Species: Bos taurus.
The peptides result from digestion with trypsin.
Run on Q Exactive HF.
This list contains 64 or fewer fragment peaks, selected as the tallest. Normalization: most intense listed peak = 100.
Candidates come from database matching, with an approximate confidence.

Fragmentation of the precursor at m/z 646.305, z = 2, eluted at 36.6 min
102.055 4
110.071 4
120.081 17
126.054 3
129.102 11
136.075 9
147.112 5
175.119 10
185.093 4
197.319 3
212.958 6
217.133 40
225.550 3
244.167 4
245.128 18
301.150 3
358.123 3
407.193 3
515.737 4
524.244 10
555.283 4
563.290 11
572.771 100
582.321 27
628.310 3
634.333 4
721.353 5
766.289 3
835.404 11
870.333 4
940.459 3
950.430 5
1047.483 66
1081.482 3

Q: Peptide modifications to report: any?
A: The answer is no.

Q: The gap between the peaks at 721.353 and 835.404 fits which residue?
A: Between the peaks lies a gap of 114.051, matching asparagine (N), for which the residue mass is 114.043.

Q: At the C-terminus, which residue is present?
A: Arginine [R].

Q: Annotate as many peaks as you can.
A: 175.12 (y1), 563.29 (y5), 634.33 (y6), 721.35 (y7), 835.40 (y8), 950.43 (y9), 1047.48 (y10), 524.24 (y10(2+)), 572.77 (y11(2+)), 245.13 (b2), 515.74 (y10-17(2+)), 217.13 (a2), 120.08 (imm F), 136.08 (imm Y)

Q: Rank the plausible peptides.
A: FPPDNSAPYGAR 0.99

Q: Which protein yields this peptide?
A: Fructose-1,6-bisphosphatase 1 (FBP1, Q3SZB7), residues 233 to 244 (not unique: other genes encoding it, 1).

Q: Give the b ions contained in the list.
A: b2.

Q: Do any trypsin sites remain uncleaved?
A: No, none.